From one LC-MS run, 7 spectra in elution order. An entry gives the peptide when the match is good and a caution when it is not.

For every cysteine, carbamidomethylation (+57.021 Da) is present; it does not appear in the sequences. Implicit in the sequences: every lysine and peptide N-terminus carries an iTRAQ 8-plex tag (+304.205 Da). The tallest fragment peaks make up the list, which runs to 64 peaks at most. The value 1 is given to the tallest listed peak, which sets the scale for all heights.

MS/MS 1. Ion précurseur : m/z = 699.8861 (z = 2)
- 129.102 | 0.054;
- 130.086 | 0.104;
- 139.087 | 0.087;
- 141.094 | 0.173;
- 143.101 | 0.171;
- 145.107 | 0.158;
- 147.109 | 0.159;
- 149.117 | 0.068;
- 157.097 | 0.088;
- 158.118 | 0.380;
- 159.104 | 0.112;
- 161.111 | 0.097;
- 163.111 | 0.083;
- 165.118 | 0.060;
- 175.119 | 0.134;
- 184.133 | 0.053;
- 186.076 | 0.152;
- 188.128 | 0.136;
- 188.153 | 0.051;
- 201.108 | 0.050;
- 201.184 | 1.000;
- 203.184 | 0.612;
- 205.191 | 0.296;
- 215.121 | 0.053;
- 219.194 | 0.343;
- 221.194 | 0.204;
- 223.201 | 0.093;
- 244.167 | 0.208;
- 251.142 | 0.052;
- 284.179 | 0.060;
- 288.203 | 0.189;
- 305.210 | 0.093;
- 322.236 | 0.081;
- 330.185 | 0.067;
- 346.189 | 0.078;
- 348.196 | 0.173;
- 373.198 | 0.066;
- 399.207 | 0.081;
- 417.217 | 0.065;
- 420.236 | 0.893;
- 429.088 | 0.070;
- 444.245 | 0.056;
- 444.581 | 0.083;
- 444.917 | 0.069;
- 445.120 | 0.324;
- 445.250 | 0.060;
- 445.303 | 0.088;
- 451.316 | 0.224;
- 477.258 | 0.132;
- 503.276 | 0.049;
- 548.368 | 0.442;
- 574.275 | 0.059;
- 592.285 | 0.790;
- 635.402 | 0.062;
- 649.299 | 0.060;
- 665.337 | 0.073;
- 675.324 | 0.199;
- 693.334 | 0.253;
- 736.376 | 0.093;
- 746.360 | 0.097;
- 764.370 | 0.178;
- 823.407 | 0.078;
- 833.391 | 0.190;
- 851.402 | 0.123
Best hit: QDSESPK
Conf.: possible
Close rivals: ETNDSPK, possible
Fragment assignments, taking the likeliest candidate: y1 +K 451.316, y2 +P 548.368, y3 +S 635.402, b4 764.370, b5 +S 851.402, b4-H2O 746.360, b5-H2O 833.391, a4 736.376, a5 823.407, cleaved tag 305.210

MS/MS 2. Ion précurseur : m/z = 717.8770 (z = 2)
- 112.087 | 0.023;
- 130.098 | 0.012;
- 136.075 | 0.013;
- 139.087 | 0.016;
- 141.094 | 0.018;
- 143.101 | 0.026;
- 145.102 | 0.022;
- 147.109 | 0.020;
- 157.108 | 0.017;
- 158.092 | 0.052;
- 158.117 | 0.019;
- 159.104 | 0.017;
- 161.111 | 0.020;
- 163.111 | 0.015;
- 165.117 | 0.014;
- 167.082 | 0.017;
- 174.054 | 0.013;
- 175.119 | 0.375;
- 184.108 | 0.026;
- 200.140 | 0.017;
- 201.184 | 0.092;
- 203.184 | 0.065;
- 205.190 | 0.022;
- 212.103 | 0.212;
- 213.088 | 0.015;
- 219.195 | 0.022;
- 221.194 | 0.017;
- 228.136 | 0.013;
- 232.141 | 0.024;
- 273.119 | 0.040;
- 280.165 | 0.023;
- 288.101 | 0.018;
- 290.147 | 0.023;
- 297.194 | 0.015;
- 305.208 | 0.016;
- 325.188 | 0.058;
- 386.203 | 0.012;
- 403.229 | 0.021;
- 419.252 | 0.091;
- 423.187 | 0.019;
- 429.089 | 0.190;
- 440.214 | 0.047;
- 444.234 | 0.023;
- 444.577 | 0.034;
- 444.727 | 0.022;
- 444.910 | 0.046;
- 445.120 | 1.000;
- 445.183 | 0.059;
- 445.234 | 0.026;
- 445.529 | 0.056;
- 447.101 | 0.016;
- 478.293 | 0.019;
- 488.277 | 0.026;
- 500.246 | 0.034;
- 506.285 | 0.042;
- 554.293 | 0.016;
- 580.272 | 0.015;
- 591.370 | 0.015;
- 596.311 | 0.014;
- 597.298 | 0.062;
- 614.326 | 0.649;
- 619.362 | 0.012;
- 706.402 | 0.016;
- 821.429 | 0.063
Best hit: NSLSDPNIDR
Conf.: confident
Modifications: only the fixed ones
Stretches of unproven order: P6-N7
Fragment assignments: y1 +R 175.119, y2 +D 290.147, y3 +I 403.229, y5 +PN 614.326, b1 +N 419.252, b2 +S 506.285, b3 +L 619.362, b4 +S 706.402, b5 +D 821.429, y1-H2O 157.108, y1-NH3 158.092, y2-NH3 273.119, y3-NH3 386.203, y4-NH3 500.246, y5-H2O 596.311, y5-NH3 597.298, b2-H2O 488.277, a2 478.293, a3 591.370, internal-PNI 325.188, internal-DPNI 440.214, imm(R-NH3) 112.087, cleaved tag 305.208

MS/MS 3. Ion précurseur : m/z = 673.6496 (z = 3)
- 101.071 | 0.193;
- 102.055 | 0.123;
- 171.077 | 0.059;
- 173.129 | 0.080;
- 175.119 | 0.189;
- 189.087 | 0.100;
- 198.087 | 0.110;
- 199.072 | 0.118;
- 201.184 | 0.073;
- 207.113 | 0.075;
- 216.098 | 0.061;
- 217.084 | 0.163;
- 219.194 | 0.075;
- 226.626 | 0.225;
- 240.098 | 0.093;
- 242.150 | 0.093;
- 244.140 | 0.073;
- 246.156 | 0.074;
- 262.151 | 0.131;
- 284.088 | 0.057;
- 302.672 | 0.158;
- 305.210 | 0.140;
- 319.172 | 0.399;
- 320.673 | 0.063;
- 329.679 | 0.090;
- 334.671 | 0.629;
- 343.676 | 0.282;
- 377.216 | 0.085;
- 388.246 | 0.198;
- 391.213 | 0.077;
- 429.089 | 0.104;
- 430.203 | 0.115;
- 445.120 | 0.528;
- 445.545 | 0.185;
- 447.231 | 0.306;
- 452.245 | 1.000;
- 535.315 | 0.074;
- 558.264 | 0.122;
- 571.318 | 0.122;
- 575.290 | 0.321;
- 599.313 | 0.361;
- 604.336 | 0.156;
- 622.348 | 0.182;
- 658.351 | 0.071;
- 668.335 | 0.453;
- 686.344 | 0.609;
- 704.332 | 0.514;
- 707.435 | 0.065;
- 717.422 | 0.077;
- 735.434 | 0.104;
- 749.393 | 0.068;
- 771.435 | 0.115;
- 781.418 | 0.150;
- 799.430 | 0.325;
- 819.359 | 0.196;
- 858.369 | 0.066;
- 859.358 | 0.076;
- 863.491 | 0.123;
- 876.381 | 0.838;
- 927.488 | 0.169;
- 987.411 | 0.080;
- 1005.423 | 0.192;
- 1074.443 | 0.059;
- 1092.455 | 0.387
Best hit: M[Oxidation]FSLQSEGDEQQGSR
Conf.: confident
Modifications: oxidation on M1
Stretches of unproven order: none
Fragment assignments: y1 +R 175.119, y2 +S 262.151, y3 +G 319.172, y4 +Q 447.231, y5 +Q 575.290, y6 +E 704.332, y7 +D 819.359, y8 +G 876.381, y9 +E 1005.423, y10 +S 1092.455, b1 +M[Oxidation] 452.245, b2 +F 599.313, b3 +S 686.344, b4 +L 799.430, b5 +Q 927.488, y2-H2O 244.140, y4-NH3 430.203, y5-NH3 558.264, y8-H2O 858.369, y8-NH3 859.358, y9-H2O 987.411, y10-H2O 1074.443, b2-CH4SO 535.315, b3-CH4SO 622.348, b3-H2O 668.335, b4-CH4SO 735.434, b4-H2O 781.418, b5-CH4SO 863.491, a2 571.318, a3 658.351, a4 771.435, internal-SE-CO 189.087, internal-QS-H2O 198.087, internal-SE-H2O 199.072, internal-QS 216.098, internal-SE 217.084, internal-LQ 242.150, imm(Q) 101.071, imm(E) 102.055, cleaved tag 305.210

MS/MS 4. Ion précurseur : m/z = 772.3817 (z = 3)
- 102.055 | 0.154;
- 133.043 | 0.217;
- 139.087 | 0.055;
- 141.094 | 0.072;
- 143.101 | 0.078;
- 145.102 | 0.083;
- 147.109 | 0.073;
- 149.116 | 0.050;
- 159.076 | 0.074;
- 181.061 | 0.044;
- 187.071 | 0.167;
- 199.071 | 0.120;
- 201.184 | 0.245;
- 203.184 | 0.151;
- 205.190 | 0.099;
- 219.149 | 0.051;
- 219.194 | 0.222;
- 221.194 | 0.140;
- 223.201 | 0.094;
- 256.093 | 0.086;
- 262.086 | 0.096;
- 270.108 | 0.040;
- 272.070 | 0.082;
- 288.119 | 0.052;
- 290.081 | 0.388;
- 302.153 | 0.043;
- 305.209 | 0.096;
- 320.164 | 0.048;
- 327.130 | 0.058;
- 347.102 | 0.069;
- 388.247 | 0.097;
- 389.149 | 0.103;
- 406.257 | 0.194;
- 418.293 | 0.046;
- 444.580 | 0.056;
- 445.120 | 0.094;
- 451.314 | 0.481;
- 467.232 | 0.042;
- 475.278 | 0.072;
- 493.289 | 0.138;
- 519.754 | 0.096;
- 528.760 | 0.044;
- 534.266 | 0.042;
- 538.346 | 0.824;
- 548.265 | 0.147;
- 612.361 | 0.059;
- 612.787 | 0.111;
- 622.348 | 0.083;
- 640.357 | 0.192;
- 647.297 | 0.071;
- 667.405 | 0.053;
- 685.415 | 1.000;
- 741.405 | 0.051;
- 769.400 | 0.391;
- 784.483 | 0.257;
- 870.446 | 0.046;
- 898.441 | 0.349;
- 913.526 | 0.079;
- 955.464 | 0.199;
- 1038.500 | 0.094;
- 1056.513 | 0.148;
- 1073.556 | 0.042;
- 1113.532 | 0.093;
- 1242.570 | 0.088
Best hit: TSFEEGTGECEVFSK
Conf.: confident
Modifications: only the fixed ones
Stretches of unproven order: none
Fragment assignments: y1 +K 451.314, y2 +S 538.346, y3 +F 685.415, y4 +V 784.483, y5 +E 913.526, y6 +C 1073.556, b1 +T 406.257, b2 +S 493.289, b3 +F 640.357, b4 +E 769.400, b5 +E 898.441, b6 +G 955.464, b7 +T 1056.513, b8 +G 1113.532, b9 +E 1242.570, y3-H2O 667.405, b2-H2O 475.278, b3-H2O 622.348, b7-H2O 1038.500, a3 612.361, a4 741.405, a5 870.446, internal-GT 159.076, internal-EG 187.071, internal-EC-CO 262.086, internal-EGT-H2O 270.108, internal-EC-H2O 272.070, internal-EGT 288.119, internal-EC 290.081, internal-GEC 347.102, internal-CEV 389.149, imm(E) 102.055, imm(C(cam)) 133.043, cleaved tag 305.209

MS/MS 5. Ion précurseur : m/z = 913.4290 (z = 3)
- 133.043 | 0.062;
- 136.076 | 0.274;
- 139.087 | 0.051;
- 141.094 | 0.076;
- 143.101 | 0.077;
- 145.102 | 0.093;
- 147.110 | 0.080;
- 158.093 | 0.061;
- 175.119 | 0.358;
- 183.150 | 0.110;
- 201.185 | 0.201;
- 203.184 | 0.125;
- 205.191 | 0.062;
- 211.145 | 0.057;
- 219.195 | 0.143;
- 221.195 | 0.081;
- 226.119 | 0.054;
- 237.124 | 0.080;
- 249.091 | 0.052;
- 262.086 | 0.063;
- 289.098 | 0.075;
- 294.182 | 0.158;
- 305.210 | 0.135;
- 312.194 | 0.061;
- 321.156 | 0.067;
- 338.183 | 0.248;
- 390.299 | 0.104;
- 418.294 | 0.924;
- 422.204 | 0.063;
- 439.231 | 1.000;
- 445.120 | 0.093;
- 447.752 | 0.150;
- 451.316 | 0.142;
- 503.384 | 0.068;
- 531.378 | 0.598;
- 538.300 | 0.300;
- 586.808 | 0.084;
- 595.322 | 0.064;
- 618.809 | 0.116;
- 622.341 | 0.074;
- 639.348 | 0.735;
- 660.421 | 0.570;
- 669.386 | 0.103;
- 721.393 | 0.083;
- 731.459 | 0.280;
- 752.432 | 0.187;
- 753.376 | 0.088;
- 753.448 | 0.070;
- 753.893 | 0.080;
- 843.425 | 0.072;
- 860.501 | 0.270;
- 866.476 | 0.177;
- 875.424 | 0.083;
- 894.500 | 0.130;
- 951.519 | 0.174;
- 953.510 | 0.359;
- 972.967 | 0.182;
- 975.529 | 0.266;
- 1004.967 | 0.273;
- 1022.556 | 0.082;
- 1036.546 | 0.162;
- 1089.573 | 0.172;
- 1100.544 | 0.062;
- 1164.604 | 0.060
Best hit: LIEAEDNM[Oxidation]NCQM[Oxidation]SNITVTYR
Conf.: confident
Modifications: oxidation on M8 and oxidation on M12
Stretches of unproven order: M8-Q11
Fragment assignments: y1 +R 175.119, y2 +Y 338.183, y3 +T 439.231, y4 +V 538.300, y5 +T 639.348, y6 +I 752.432, y7 +N 866.476, y8 +S 953.510, y9 +M[Oxidation] 1100.544, b1 +L 418.294, b2 +I 531.378, b3 +E 660.421, b4 +A 731.459, b5 +E 860.501, b6 +D 975.529, b7 +N 1089.573, y1-NH3 158.093, y2-NH3 321.156, y3-NH3 422.204, y9-CH4SO 1036.546, y10-CH4SO 1164.604, a1 390.299, a2 503.384, internal-NM[Oxidation] 262.086, internal-CQ 289.098, imm(C(cam)) 133.043, imm(Y) 136.076, cleaved tag 305.210, y6 13C 753.448

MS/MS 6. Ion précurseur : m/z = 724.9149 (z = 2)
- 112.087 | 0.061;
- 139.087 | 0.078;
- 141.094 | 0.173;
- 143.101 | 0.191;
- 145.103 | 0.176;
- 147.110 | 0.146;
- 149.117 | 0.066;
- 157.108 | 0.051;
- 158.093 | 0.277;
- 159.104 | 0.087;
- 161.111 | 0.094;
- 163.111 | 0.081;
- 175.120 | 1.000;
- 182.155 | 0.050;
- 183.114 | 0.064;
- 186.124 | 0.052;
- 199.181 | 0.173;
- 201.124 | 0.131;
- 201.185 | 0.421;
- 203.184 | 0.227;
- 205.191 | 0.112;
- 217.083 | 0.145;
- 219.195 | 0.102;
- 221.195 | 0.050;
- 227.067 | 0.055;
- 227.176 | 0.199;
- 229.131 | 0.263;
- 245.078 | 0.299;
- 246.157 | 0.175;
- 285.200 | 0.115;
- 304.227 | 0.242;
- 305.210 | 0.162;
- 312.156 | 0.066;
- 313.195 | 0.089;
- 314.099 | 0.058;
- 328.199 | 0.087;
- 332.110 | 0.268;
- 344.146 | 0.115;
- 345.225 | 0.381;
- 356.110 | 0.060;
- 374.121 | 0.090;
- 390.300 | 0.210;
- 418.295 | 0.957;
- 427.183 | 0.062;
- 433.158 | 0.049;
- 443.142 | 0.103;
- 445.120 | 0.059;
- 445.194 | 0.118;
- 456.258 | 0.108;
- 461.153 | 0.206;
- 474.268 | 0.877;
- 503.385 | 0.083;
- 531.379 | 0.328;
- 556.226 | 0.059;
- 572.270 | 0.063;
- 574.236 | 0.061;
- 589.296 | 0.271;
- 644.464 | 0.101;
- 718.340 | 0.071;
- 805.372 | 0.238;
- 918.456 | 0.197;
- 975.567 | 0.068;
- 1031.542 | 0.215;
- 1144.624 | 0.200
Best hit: LLLSEDEVAR
Conf.: confident
Modifications: only the fixed ones
Stretches of unproven order: none
Fragment assignments: y1 +R 175.120, y2 +A 246.157, y3 +V 345.225, y4 +E 474.268, y5 +D 589.296, y6 +E 718.340, y7 +S 805.372, y8 +L 918.456, y9 +L 1031.542, b1 +L 418.295, b2 +L 531.379, b3 +L 644.464, b6 +SED 975.567, y1-H2O 157.108, y1-NH3 158.093, y2-NH3 229.131, y3-NH3 328.199, y4-H2O 456.258, y5-NH3 572.270, a1 390.300, a2 503.385, internal-LS-H2O 183.114, internal-LL-CO 199.181, internal-LS 201.124, internal-SE 217.083, internal-ED-H2O 227.067, internal-LL 227.176, internal-ED 245.078, internal-SED-H2O 314.099, internal-SED 332.110, internal-DEV 344.146, internal-EDE-H2O 356.110, internal-EDE 374.121, internal-LSED 445.194, internal-SEDE 461.153, imm(R-NH3) 112.087, cleaved tag 305.210

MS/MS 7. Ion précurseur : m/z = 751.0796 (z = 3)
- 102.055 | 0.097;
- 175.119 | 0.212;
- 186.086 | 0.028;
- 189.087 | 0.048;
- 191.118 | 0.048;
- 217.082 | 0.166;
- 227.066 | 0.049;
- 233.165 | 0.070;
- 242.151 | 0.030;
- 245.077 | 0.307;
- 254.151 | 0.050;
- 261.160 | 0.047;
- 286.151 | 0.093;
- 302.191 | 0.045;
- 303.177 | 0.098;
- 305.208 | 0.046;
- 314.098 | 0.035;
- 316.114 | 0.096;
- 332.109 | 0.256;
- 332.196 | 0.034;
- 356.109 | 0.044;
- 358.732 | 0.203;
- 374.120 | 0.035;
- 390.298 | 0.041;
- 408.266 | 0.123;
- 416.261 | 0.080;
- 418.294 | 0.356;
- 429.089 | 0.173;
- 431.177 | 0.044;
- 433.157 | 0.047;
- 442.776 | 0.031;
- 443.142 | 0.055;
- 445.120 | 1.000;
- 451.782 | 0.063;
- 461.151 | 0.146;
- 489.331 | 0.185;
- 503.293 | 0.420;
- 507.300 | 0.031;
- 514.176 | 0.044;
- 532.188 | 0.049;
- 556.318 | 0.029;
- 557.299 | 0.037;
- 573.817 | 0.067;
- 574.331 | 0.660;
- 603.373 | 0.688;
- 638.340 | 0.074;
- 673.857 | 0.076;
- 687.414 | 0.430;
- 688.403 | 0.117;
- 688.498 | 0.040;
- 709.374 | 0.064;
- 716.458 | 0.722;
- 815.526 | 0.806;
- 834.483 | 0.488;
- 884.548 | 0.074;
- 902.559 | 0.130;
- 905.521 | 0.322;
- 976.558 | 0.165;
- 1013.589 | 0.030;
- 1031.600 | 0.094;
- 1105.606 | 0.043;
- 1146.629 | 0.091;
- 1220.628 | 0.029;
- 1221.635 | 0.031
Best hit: IANLVSEDEAAFLASLQR
Conf.: confident
Modifications: only the fixed ones
Stretches of unproven order: none
Fragment assignments: y1 +R 175.119, y2 +Q 303.177, y3 +L 416.261, y4 +S 503.293, y5 +A 574.331, y6 +L 687.414, y7 +F 834.483, y8 +A 905.521, y9 +A 976.558, y10 +E 1105.606, y11 +D 1220.628, b1 +I 418.294, b2 +A 489.331, b3 +N 603.373, b4 +L 716.458, b5 +V 815.526, b6 +S 902.559, b7 +E 1031.600, b8 +D 1146.629, y2-NH3 286.151, y5-H2O 556.318, y5-NH3 557.299, b6-H2O 884.548, b7-H2O 1013.589, a1 390.298, internal-AN 186.086, internal-SE-CO 189.087, internal-SE 217.082, internal-ED-H2O 227.066, internal-FL-CO 233.165, internal-LQ 242.151, internal-ED 245.077, internal-FL 261.160, internal-SED-H2O 314.098, internal-DEA 316.114, internal-SED 332.109, internal-AFL 332.196, internal-EDE-H2O 356.109, internal-EDE 374.120, internal-VSED 431.177, internal-SEDE 461.151, imm(E) 102.055, cleaved tag 305.208, y11 13C 1221.635

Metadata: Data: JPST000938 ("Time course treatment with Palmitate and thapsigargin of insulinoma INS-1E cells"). Biological source: Rattus rattus. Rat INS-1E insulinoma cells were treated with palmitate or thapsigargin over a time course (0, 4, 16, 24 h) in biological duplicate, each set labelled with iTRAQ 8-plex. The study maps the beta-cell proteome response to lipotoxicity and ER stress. The sample: material: INS-1E insulinoma cells; strain: INS-1E. The digest was prepared with trypsin. Acquisition details: instrument LTQ Orbitrap Velos, fragmentation HCD.